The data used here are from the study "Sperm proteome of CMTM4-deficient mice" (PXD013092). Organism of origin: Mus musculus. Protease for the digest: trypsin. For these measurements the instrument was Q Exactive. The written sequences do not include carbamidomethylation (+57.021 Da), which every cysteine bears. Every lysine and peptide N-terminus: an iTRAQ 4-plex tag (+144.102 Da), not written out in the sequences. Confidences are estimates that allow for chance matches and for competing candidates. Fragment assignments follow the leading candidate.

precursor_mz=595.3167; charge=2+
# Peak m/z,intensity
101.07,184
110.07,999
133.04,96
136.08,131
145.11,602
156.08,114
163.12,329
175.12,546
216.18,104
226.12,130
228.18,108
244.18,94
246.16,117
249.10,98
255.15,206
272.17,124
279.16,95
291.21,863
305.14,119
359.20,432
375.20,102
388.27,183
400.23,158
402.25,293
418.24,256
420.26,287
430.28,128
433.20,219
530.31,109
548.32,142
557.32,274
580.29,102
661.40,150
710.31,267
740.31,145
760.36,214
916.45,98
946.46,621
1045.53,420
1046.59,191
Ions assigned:
101.07	imm Q
145.11	cleaved tag
175.12	y_1+
216.18	a_1+
244.18	b_1+
255.15	y_2-NH3+
272.17	y_2+
359.20	y_3+
430.28	b_3+
760.36	y_7+
946.46	y_9+
Candidate: VSVSAQDSPR
Confidence in the match: 0.99
Modified residues: only the fixed ones; Formula: C46[13C]3H84N15[15N]O18; Calculated mass: 1188.6220 Da; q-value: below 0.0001; Neutral mass: 1188.619 Da; Order not shown by the fragments: S2-V3, S4-D7